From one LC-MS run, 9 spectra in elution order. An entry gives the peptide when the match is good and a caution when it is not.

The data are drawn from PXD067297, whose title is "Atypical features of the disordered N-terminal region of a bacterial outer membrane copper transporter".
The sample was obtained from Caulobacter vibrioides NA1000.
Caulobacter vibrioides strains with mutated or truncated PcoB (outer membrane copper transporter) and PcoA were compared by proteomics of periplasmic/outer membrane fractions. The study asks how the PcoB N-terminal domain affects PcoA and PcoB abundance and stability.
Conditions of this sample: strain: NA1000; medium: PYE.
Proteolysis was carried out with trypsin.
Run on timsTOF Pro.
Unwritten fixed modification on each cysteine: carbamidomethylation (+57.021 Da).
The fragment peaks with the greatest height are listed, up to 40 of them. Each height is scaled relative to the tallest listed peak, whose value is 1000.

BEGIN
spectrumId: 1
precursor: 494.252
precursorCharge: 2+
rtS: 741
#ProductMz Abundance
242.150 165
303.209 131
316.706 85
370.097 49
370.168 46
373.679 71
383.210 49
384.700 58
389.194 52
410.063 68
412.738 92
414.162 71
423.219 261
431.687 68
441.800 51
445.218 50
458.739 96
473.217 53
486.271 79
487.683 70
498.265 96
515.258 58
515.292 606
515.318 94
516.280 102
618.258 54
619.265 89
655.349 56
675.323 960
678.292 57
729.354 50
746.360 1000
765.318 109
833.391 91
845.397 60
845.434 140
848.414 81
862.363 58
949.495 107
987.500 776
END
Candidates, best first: {"AAVACPDRK": "confident, 99%"}
Annotated peaks: 242.150 (b3); 303.209 (y2); 373.679 (y6²⁺); 423.219 (y7²⁺); 458.739 (y8²⁺); 473.217 (b5); 498.265 (y4-NH3); 515.292 (y4); 675.323 (y5); 746.360 (y6); 845.434 (y7); 987.500 (precursor)

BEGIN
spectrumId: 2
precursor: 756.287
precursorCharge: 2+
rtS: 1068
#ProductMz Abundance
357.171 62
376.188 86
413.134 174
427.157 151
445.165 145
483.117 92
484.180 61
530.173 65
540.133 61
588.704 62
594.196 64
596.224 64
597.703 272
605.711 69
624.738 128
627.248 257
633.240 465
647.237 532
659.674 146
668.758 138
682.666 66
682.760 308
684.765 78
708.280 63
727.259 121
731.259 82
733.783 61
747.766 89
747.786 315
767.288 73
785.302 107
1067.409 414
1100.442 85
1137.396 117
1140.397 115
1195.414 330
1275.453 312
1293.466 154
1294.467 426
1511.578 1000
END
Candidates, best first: {"SGDGQGPGEDAQGVAE with a potassium ion in place of a proton (+37.956 Da); the site is not settled": "possible, 40%"}
Annotated peaks: 357.171 (y4-H2O); 427.157 (b5-H2O); 445.165 (b5); 484.180 (b6-H2O); 727.259 (y7); 747.766 (precursor-NH3²⁺); 767.288 (b9-H2O); 785.302 (b9); 1067.409 (y11); 1275.453 (b14-H2O); 1293.466 (b14)

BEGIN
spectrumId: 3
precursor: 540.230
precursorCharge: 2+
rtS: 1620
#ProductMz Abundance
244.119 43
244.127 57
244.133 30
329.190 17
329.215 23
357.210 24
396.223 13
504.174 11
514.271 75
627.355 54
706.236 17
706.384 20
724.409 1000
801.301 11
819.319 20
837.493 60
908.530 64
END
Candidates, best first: {"MEDQSDLIE": "likely, 80%"}
Annotated peaks: 504.174 (b4); 706.236 (b6); 801.301 (b7-H2O); 819.319 (b7)

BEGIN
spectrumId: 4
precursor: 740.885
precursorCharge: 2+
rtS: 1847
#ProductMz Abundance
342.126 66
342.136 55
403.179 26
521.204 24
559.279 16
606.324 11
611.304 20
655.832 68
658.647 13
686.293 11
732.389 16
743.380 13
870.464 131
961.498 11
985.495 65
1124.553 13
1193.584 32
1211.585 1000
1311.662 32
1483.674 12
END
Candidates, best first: {"GIVPEDPTLRPASE": "probable, 90%"}
Annotated peaks: 342.126 (PED internal); 403.179 (y4); 559.279 (y5); 611.304 (b6); 655.832 (y12²⁺); 870.464 (y8); 985.495 (y9); 1193.584 (y11-H2O); 1211.585 (y11)

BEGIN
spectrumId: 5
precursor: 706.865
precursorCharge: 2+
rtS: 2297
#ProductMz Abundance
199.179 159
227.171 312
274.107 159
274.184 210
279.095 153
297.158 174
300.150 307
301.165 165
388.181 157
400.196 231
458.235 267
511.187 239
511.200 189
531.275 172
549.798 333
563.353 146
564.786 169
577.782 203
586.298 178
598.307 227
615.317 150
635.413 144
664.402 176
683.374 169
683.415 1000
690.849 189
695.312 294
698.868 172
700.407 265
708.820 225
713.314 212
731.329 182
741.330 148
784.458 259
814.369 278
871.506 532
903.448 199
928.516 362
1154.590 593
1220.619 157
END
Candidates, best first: {"LLVLCTPNNPTGN": "likely, 70%"}
Annotated peaks: 199.179 (a2); 227.171 (b2); 274.107 (y3-NH3); 388.181 (y4); 695.312 (y7-H2O); 700.407 (b6); 713.314 (y7); 814.369 (y8)

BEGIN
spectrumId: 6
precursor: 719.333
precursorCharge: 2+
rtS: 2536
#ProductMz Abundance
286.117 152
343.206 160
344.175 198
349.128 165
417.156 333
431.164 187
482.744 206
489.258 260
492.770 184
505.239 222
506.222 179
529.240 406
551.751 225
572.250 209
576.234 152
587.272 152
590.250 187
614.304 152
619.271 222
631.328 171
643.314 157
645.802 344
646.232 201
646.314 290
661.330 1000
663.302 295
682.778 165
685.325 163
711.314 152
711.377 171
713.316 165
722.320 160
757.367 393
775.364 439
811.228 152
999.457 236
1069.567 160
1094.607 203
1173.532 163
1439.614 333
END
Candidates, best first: {"YQGGVGVNWDITE": "possible, 50%"}
Annotated peaks: 344.175 (y3-H2O); 505.239 (b5); 529.240 (NWDI internal); 643.314 (b7-H2O); 661.330 (b7); 663.302 (y5); 757.367 (b8-H2O); 775.364 (b8)

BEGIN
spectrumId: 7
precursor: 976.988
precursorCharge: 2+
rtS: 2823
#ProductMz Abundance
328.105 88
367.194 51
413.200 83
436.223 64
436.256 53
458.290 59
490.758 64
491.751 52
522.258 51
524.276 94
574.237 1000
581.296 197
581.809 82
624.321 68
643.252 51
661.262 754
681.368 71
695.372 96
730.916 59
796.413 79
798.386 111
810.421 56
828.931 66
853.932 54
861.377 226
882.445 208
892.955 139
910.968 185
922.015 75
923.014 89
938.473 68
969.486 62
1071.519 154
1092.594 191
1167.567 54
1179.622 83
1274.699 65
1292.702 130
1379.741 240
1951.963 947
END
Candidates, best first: {"IAMHVAATSPLSLSPDDLD": "probable, 90%"}
Annotated peaks: 574.237 (y5); 581.296 (b12-H2O²⁺); 643.252 (y6-H2O); 661.262 (y6); 681.368 (b14-H2O²⁺); 796.413 (b16²⁺); 853.932 (b17²⁺); 861.377 (y8); 882.445 (b9); 1071.519 (y10); 1092.594 (b11); 1179.622 (b12); 1274.699 (b13-H2O); 1292.702 (b13); 1379.741 (b14)

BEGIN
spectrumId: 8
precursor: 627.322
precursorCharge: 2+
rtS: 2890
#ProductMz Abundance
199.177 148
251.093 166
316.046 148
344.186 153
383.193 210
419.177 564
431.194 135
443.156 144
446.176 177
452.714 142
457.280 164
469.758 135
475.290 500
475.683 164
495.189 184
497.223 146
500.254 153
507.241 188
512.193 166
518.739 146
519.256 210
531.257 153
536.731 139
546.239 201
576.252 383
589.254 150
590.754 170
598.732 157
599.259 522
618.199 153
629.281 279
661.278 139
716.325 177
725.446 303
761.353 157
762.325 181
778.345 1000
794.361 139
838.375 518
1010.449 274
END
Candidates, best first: {"LLFTPAVDYNT": "possible, 60%"}
Annotated peaks: 199.177 (a2); 457.280 (b4-H2O); 475.290 (b4); 512.193 (y4); 761.353 (y7-H2O); 762.325 (y7-NH3); 1010.449 (y9-NH3)

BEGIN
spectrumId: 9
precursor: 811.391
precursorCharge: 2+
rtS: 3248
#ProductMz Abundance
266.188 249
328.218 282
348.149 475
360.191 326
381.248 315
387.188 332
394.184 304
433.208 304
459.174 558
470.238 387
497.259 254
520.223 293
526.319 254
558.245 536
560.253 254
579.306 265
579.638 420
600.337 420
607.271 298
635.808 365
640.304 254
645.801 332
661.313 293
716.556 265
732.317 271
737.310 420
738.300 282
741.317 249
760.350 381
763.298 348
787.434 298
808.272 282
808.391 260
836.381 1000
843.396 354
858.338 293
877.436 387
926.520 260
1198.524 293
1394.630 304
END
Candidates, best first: {"DIVDYMVSQDQVPL": "possible, 50%"}
Annotated peaks: 328.218 (y3); 737.310 (b6); 808.391 (a7); 836.381 (b7)